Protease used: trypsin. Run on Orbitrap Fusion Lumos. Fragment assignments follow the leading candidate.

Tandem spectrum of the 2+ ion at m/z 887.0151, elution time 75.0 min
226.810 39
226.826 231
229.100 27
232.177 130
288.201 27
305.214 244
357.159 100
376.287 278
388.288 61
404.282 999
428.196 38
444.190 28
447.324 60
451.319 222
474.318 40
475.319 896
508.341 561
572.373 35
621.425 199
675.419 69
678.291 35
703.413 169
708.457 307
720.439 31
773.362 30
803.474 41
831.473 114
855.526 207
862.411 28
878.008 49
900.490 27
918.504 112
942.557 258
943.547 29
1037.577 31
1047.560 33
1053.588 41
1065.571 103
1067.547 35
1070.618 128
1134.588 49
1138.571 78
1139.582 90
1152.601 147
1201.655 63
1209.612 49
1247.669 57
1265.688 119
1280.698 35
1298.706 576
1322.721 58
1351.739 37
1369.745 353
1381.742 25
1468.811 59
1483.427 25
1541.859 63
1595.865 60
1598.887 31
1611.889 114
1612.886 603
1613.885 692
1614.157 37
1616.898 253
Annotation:
b1: 404.282
b2: 475.319
y9: 1298.706
y2: 508.341
y10: 1369.745
y4: 708.457
a1: 376.287
y6: 942.557
tag ion: 305.214
y1: 451.319
y5: 855.526
y3: 621.425
b4: 703.413
b8: 1152.601
y7: 1070.618
b9: 1265.688
b5: 831.473
b6: 918.504
b7: 1065.571
internal PMQ: 357.159
a4: 675.419
y8: 1201.655
a2: 447.324
b10: 1322.721
b9-H2O: 1247.669
parent-H2O++: 878.008
b8-H2O: 1134.588
y7-NH3: 1053.588
a5: 803.474
internal APMQ: 428.196
y10-H2O: 1351.739
internal PMQSFS: 678.291
b3: 572.373
y9-H2O: 1280.698
b7-H2O: 1047.560
a7: 1037.577
internal PMQS: 444.190
b6-H2O: 900.490
internal PM: 229.100
Matches:
1) [+304.2071]-VAPMQSFSLGK[+304.2071] [near certain]
PTMs: a TMTpro tag on the N-terminus and a TMTpro tag on K11
Calculated monoisotopic mass: 1772.0152 Da
Mass error: +0.3 ppm
Bond coverage: 10 of 10
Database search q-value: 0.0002